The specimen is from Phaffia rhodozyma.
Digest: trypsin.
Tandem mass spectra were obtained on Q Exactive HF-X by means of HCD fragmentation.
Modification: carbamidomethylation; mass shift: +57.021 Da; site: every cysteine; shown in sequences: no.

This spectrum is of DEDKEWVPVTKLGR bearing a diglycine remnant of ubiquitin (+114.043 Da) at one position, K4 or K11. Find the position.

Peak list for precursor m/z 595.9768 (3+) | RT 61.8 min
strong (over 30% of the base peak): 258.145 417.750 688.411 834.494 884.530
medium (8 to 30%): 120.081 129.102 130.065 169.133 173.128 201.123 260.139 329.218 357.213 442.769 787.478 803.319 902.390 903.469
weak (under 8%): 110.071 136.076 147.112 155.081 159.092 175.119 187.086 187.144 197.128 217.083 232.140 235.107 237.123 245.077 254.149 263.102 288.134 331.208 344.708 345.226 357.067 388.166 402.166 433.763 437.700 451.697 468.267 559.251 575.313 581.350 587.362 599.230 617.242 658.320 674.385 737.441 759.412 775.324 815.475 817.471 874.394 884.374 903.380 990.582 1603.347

The modified site is K11, giving DEDKEWVPVTK(gg)LGR. The ions y(7)++ at 442.769, y(5) at 688.411 and y(7) at 884.530 fit K11 and not K4.

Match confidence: firm
Annotation: immonium W 159.092 | y(1) 175.119 | a(2) 217.083 | y(2) 232.140 | b(2) 245.077 | y(5)++ 344.708 | y(3) 345.226 | b(6)++ 402.166 | y(7)-H2O++ 433.763 | y(7)++ 442.769 | b(7)++ 451.697 | int DKEW 559.251 | y(4) 587.362 | b(5)-H2O 599.230 | b(5) 617.242 | y(5) 688.411 | a(6) 775.324 | y(6) 787.478 | b(6) 803.319 | a(7) 874.394 | b(7)-H2O 884.374 | y(7) 884.530 | b(7) 902.390